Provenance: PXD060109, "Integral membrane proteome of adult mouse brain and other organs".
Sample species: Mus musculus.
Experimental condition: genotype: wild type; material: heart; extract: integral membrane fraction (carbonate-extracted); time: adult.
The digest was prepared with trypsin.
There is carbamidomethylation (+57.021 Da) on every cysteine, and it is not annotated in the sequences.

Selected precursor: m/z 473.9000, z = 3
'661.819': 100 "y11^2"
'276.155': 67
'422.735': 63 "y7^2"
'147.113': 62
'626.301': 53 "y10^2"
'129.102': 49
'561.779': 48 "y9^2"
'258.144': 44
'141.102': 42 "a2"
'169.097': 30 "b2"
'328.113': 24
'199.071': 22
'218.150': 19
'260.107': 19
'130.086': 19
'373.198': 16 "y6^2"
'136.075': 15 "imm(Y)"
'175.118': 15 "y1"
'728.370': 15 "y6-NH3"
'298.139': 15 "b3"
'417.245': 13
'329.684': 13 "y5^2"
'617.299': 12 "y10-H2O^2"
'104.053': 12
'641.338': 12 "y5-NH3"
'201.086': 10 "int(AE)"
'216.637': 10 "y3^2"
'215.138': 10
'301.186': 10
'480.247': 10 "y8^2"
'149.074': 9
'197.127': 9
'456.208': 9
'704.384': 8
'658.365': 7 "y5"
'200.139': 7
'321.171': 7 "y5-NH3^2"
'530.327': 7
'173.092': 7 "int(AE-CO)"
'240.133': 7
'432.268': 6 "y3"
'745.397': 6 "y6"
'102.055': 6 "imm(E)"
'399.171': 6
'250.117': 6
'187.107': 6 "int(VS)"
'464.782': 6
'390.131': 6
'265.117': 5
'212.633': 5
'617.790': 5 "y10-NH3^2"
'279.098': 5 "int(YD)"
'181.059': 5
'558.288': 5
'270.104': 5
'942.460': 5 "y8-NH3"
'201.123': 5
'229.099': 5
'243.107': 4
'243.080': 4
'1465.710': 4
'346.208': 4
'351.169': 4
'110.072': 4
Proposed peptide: PAEYDVSPETRR, confident, 99%
Modifications: none | Molecular formula: C60H94N18O22 | Calculated monoisotopic mass: 1418.6790 Da | Precursor mass error: -0.6 ppm | Intensity explained: 52% | Cleavages seen: 9 of 11 | Protein: NADH dehydrogenase [ubiquinone] 1 beta subcomplex subunit 4 (Ndufb4, Q9CQC7) | Position in protein: 20-31 | Taxon: Mus musculus | Order not fixed by the main ion series: P8-E9, T10-R11